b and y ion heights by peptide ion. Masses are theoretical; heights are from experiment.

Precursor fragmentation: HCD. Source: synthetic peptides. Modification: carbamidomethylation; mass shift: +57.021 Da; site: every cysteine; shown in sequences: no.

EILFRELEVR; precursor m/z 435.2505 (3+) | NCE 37
175.119: 490 y1
243.134: 60 b2
274.187: 1000 y2
401.233: 240 y6++
403.230: 170 y3
474.767: 750 y7++
516.314: 170 y4
531.309: 640 y8++
587.851: 20 y9++
645.357: 260 y5
659.388: 60 b5
788.430: 290 b6
901.514: 10 b7

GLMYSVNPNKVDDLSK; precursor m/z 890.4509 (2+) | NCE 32
147.113: 210 y1
171.113: 200 b2
234.145: 520 y2
302.153: 530 b3
347.229: 260 y3
462.256: 250 y4
465.217: 90 b4
508.275: 70 y9++
552.249: 100 b5
565.296: 100 y10++
577.283: 210 y5
614.830: 70 y11++
651.317: 80 b6
658.346: 230 y12++
676.351: 170 y6
739.878: 340 y13++
765.360: 70 b7
804.446: 90 y7
805.398: 270 y14++
861.940: 40 y15++
862.413: 20 b8
918.489: 100 y8
1015.542: 1000 y9
1104.551: 20 b10
1129.585: 600 y10
1203.619: 60 b11
1228.653: 250 y11
1315.685: 410 y12
1318.646: 90 b12
1433.673: 160 b13
1478.749: 170 y13
1546.757: 70 b14
1609.789: 40 y14
1633.789: 30 b15

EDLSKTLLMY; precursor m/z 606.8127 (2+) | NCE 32
182.081: 1000 y1
245.077: 280 b2
313.122: 470 y2
358.161: 60 b3
426.206: 20 y3
445.193: 30 b4
573.288: 60 b5
768.432: 70 y6
787.420: 210 b7
855.464: 130 y7
900.504: 340 b8
968.549: 50 y8
1031.544: 50 b9

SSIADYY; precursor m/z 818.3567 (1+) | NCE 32
175.071: 240 b2
182.081: 220 y1
288.155: 1000 b3
345.145: 580 y2
359.193: 320 b4
474.219: 540 b5

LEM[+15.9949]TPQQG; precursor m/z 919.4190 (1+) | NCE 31
204.098: 120 y2
332.156: 60 y3
390.169: 90 b3
429.209: 1000 y4
491.217: 110 b4
530.257: 150 y5
677.292: 30 y6
716.328: 30 b6
844.387: 30 b7

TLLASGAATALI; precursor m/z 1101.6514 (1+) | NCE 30
215.139: 406 b2
316.223: 141 y3
328.223: 672 b3
399.260: 562 b4
543.314: 359 b6
614.351: 1000 b7
685.388: 766 b8
786.436: 328 b9
857.473: 312 b10

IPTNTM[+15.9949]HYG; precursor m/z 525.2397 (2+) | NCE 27
211.144: 50 b2
239.103: 70 y2
376.162: 30 y3
406.192: 70 b7++
420.171: 20 y7++
468.698: 1000 y8++
487.724: 60 b8++
523.197: 20 y4
624.245: 30 y5
738.288: 60 y6
811.377: 90 b7
839.335: 170 y7
936.388: 180 y8

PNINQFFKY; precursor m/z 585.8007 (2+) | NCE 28
182.081: 220 y1
212.103: 1000 b2
310.176: 680 y2
325.187: 290 b3
439.230: 170 b4
457.245: 200 y3
495.264: 30 b8++
567.289: 220 b5
604.313: 130 y4
714.357: 200 b6
732.372: 60 y5
846.414: 240 y6
861.425: 230 b7
959.499: 240 y7
989.520: 40 b8
1073.542: 260 y8

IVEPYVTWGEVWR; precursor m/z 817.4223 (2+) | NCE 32
175.119: 60 y1
213.160: 510 b2
342.202: 100 b3
361.198: 100 y2
460.267: 90 y3
589.309: 60 y4
602.318: 20 b5
646.331: 440 y5
646.825: 260 y10++
701.387: 20 b6
711.346: 10 y11++
832.410: 460 y6
933.458: 1000 y7
1032.526: 430 y8
1195.589: 190 y9
1292.642: 870 y10
1421.685: 190 y11
1520.753: 10 y12

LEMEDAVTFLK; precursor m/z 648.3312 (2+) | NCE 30
147.113: 70 y1
243.134: 820 b2
260.197: 70 y2
374.174: 50 b3
407.265: 110 y3
503.217: 20 b4
508.313: 230 y4
527.268: 70 y9++
607.381: 120 y5
678.419: 150 y6
793.445: 430 y7
889.397: 10 b8
922.488: 460 y8
1053.529: 1000 y9
1182.571: 180 y10

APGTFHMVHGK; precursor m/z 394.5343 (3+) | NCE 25
147.113: 95 y1
169.097: 119 b2
204.134: 167 y2
286.155: 48 y5++
341.193: 119 y3
354.684: 119 y6++
428.218: 95 y7++
440.262: 119 y4
478.742: 119 y8++
507.253: 1000 y9++
555.779: 715 y10++
571.302: 238 y5
708.361: 95 y6
855.429: 48 y7
1013.499: 24 y9

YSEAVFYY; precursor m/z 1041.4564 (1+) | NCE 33
182.081: 30 y1
251.103: 360 b2
345.145: 240 y2
380.145: 510 b3
451.182: 1000 b4
492.213: 20 y3
550.251: 180 b5
697.319: 70 b6

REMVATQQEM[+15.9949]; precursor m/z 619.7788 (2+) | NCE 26
166.053: 820 y1
286.151: 50 b2
295.096: 430 y2
344.676: 30 b6++
408.705: 50 b7++
417.191: 140 b3
423.154: 330 y3
472.735: 120 b8++
516.260: 690 b4
537.256: 200 b9++
551.213: 170 y4
587.297: 830 b5
652.261: 270 y5
688.345: 590 b6
723.298: 220 y6
816.403: 950 b7
822.366: 60 y7
944.462: 1000 b8
953.407: 20 y8
1073.504: 790 b9